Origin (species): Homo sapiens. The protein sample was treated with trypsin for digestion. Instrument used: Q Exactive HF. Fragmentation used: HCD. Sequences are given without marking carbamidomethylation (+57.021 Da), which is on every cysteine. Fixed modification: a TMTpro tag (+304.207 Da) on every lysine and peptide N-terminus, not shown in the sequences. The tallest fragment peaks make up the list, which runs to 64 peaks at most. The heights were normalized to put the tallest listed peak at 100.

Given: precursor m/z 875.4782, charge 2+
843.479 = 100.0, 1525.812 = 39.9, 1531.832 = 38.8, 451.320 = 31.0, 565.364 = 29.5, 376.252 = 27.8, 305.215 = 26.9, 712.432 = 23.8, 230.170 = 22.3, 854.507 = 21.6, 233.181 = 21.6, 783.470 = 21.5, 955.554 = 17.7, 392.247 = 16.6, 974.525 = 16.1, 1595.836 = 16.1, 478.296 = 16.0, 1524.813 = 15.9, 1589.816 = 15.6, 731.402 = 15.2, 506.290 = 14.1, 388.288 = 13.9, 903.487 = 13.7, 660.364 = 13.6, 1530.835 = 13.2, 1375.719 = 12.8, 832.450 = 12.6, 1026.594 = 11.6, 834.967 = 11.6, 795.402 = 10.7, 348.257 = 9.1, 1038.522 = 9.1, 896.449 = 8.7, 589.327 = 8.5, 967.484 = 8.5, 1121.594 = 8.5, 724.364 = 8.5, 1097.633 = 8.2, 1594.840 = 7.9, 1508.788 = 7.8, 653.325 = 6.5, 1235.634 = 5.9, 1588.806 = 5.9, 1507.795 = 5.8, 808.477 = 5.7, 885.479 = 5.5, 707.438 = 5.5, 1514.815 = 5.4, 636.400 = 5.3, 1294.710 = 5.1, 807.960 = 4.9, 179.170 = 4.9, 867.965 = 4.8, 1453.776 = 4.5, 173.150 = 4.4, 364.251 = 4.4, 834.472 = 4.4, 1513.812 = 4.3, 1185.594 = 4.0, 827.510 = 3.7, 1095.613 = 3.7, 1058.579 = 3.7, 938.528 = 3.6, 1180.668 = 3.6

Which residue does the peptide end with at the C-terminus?
That is lysine (K).

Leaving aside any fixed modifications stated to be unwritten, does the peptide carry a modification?
Yes. Mods: oxidation on M3.

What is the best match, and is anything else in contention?
SNM(ox)AATAAFNK (99%)

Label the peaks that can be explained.
305.215	cleaved tag
364.251	a1
392.247	b1
451.320	y1
478.296	a2
506.290	b2
565.364	y2
589.327	b3-CH4SO
653.325	b3
660.364	b4-CH4SO
712.432	y3
724.364	b4
731.402	b5-CH4SO
783.470	y4
795.402	b5
832.450	b6-CH4SO
843.479	precursor-CH4SO^2+
854.507	y5
896.449	b6
903.487	b7-CH4SO
938.528	y6-NH3
955.554	y6
967.484	b7
974.525	b8-CH4SO
1026.594	y7
1038.522	b8
1097.633	y8
1121.594	b9-CH4SO
1180.668	y9-CH4SO
1185.594	b9
1235.634	b10-CH4SO
1294.710	y10-CH4SO

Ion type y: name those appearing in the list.
y1, y2, y3, y4, y5, y6, y7 and y8.

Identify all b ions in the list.
b1, b2, b3, b4, b5, b6, b7, b8 and b9.

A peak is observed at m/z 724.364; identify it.
The ion b4 accounts for m/z 724.364: the first 4 residues (SNMA), charge 1+.

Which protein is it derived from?
Phosphatidylinositol 4,5-bisphosphate 3-kinase catalytic subunit delta isoform (PIK3CD, O00329), residues 842 to 852.